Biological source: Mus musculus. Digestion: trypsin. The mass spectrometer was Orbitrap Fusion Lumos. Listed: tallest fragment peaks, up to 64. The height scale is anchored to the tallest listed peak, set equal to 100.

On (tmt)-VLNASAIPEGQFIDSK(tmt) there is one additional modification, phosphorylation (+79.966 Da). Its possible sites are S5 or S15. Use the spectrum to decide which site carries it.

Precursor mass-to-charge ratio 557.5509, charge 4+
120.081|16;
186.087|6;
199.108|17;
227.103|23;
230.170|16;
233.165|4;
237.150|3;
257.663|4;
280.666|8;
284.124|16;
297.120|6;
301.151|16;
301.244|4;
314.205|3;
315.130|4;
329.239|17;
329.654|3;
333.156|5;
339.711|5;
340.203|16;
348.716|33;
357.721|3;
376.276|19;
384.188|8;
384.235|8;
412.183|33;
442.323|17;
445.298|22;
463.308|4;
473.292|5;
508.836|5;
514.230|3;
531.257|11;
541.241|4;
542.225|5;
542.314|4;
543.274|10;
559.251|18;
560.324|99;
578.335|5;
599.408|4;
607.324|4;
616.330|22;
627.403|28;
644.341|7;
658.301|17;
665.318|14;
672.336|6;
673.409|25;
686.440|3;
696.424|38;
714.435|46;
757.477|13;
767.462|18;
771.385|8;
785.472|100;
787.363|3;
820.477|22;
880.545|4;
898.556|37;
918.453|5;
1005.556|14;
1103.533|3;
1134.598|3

The fragment evidence, b5 at 714.435, b6 at 785.472 and b7 at 898.556, agrees with S15 but not with S5. So it is S15: (tmt)-VLNASAIPEGQFIDS(ph)K(tmt).

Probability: 99%
Annotation:
m/z 120.081: imm F
m/z 186.087: int. NA
m/z 199.108: int. PE-CO
m/z 227.103: int. PE
m/z 230.170: cleaved tag
m/z 280.666: y3-H3PO4++
m/z 284.124: int. PEG
m/z 297.120: int. EGQ-H2O
m/z 301.244: a1
m/z 315.130: int. EGQ
m/z 329.239: b1
m/z 329.654: y3++
m/z 333.156: int. GQF
m/z 376.276: y1
m/z 412.183: int. PEGQ
m/z 442.323: b2
m/z 445.298: y2-H3PO4
m/z 543.274: y2
m/z 559.251: int. PEGQF
m/z 560.324: y3-H3PO4
m/z 599.408: a4
m/z 616.330: y9-H3PO4++
m/z 627.403: b4
m/z 658.301: y3
m/z 665.318: y9++
m/z 672.336: int. PEGQFI
m/z 673.409: y4-H3PO4
m/z 686.440: a5
m/z 696.424: b5-H2O
m/z 714.435: b5
m/z 757.477: a6
m/z 767.462: b6-H2O
m/z 771.385: y4
m/z 785.472: b6
m/z 820.477: y5-H3PO4
m/z 880.545: b7-H2O
m/z 898.556: b7
m/z 918.453: y5
m/z 1005.556: y7-H3PO4
m/z 1103.533: y7
m/z 1134.598: y8-H3PO4